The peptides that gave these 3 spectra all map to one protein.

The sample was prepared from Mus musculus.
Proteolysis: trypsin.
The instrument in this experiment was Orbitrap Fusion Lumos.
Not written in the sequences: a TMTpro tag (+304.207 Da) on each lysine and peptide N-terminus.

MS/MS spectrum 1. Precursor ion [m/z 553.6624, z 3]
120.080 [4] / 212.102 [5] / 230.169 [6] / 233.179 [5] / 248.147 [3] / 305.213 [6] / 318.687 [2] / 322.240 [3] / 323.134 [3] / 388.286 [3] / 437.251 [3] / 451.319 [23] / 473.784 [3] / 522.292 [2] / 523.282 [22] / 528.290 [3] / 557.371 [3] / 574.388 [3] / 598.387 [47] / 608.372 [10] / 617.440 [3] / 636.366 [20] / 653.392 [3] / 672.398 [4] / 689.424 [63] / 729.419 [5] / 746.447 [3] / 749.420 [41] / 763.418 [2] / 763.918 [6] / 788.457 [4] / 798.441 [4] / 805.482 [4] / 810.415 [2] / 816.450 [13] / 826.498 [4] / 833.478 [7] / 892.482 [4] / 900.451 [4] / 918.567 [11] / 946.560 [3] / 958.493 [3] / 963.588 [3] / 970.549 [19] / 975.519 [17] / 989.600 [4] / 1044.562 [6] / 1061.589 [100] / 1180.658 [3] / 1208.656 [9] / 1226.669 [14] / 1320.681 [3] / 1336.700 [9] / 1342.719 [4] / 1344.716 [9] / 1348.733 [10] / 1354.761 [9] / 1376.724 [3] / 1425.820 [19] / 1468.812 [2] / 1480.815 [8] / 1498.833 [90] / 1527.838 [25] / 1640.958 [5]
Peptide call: RIDGSLDFK
Estimated confidence: secure
Annotation:
120.080 → imm. F
305.213 → whole tag
451.319 → y1
473.784 → b6(2+)
522.292 → b7-H2O(2+)
557.371 → b2-NH3
598.387 → y2
672.398 → b3-NH3
689.424 → b3
729.419 → b4-NH3
746.447 → b4
805.482 → a5
816.450 → b5-NH3
826.498 → y4
833.478 → b5
918.567 → a6
946.560 → b6
970.549 → y6
1044.562 → b7-NH3
1061.589 → b7
1180.658 → y8-H2O
1208.656 → b8

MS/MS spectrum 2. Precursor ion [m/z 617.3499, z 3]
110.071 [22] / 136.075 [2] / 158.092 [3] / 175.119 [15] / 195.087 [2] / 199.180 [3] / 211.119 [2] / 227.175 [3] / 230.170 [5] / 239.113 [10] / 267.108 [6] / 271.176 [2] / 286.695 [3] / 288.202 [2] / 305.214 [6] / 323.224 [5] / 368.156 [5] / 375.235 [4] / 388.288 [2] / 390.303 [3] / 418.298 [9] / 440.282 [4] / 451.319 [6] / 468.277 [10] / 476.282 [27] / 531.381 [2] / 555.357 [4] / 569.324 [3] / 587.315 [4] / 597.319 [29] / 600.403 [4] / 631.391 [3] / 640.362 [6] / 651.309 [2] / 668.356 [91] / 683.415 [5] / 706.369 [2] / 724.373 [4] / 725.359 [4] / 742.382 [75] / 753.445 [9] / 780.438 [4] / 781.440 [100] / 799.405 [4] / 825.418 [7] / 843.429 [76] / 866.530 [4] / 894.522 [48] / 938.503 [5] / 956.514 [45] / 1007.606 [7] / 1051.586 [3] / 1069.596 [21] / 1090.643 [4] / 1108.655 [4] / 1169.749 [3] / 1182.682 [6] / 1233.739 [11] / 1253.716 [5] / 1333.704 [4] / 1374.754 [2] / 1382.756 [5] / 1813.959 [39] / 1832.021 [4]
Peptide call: YEALLLTHETSIR
Estimated confidence: secure
Annotation:
110.071 → imm. H
136.075 → imm. Y
158.092 → y1-NH3
175.119 → y1
199.180 → int LL-CO
211.119 → int TH-CO
227.175 → int LL
239.113 → int TH
267.108 → int HE
271.176 → y2-NH3
288.202 → y2
305.214 → whole tag
368.156 → int THE
375.235 → y3
440.282 → a1
468.277 → b1
476.282 → y4
569.324 → a2
587.315 → y5-H2O
597.319 → b2
640.362 → a3
668.356 → b3
724.373 → y6-H2O
725.359 → y6-NH3
742.382 → y6
753.445 → a4
781.440 → b4
825.418 → y7-H2O
843.429 → y7
866.530 → a5
894.522 → b5
938.503 → y8-H2O
956.514 → y8
1007.606 → b6
1051.586 → y9-H2O
1069.596 → y9
1090.643 → b7-H2O
1108.655 → b7
1182.682 → y10
1253.716 → y11
1374.754 → b9
1382.756 → y12

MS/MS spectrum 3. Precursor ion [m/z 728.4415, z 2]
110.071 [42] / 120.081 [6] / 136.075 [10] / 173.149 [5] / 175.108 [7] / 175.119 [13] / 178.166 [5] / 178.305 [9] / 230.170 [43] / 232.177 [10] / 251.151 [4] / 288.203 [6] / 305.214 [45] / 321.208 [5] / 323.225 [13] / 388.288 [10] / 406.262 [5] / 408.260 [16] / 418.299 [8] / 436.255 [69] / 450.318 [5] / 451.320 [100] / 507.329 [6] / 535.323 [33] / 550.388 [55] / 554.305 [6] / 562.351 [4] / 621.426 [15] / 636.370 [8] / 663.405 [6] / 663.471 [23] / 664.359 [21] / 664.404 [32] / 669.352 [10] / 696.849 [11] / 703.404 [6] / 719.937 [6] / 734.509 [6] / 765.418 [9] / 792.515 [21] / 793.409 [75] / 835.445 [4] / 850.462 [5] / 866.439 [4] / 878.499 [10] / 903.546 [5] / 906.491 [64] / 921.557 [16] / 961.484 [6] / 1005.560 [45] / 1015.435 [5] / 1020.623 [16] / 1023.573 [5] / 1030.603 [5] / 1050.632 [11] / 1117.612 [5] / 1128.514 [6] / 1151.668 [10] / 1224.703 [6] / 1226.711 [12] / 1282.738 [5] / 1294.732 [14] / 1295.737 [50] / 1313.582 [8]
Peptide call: MVEEIVK
Estimated confidence: secure
Annotation:
305.214 → whole tag
408.260 → a1
436.255 → b1
451.320 → y1
507.329 → a2
535.323 → b2
550.388 → y2
636.370 → a3
663.471 → y3
664.359 → b3
765.418 → a4
792.515 → y4
793.409 → b4
878.499 → a5
903.546 → y5-H2O
906.491 → b5
921.557 → y5
1005.560 → b6
1020.623 → y6

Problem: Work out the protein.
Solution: Fibrinogen gamma chain (Fgg, Q8VCM7).

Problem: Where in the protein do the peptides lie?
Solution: MVEEIVK (114-120), YEALLLTHETSIR (121-133), RIDGSLDFK (222-230).

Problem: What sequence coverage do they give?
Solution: They account for 29 of the protein's 436 residues (7%).